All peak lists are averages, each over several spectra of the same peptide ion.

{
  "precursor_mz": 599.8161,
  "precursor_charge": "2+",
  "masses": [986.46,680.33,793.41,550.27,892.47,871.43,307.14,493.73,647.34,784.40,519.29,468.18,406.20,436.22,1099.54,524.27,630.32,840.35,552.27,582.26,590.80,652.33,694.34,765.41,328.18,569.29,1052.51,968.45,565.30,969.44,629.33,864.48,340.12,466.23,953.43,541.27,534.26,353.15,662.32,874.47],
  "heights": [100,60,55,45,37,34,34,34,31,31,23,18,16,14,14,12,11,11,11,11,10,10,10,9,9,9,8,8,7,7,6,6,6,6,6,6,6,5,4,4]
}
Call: VIDSHQLVC(cam)K
Estimated confidence: secure
Modified residues: carbamidomethylation on C9
Matched intensity: 92%
Bond coverage: 9 of 9
Order taken from the database: none
Annotated peaks:
| m/z | ion |
|---|---|
| 986.46 | y8 |
| 680.33 | b6 |
| 793.41 | b7 |
| 550.27 | y9++ |
| 892.47 | b8 |
| 871.43 | y7 |
| 307.14 | y2 |
| 493.73 | y8++ |
| 647.34 | y5 |
| 784.40 | y6 |
| 519.29 | y4 |
| 468.18 | int(DSHQ) |
| 406.20 | y3 |
| 436.22 | y7++ |
| 1099.54 | y9 |
| 524.27 | a5 |
| 630.32 | y5-NH3 |
| 552.27 | b5 |
| 590.80 | p-H2O++ |
| 652.33 | a6 |
| 765.41 | a7 |
| 328.18 | b3 |
| 1052.51 | b9 |
| 968.45 | y8-H2O |
| 969.44 | y8-NH3 |
| 864.48 | a8 |
| 340.12 | int(DSH) |
| 466.23 | int(SHQL) |
| 541.27 | y9-H2O++ |
| 534.26 | b5-H2O |
| 353.15 | int(SHQ) |
| 662.32 | b6-H2O |
| 874.47 | b8-H2O |

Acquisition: The sample was taken from Zea mays. Fragmentation mode: CID.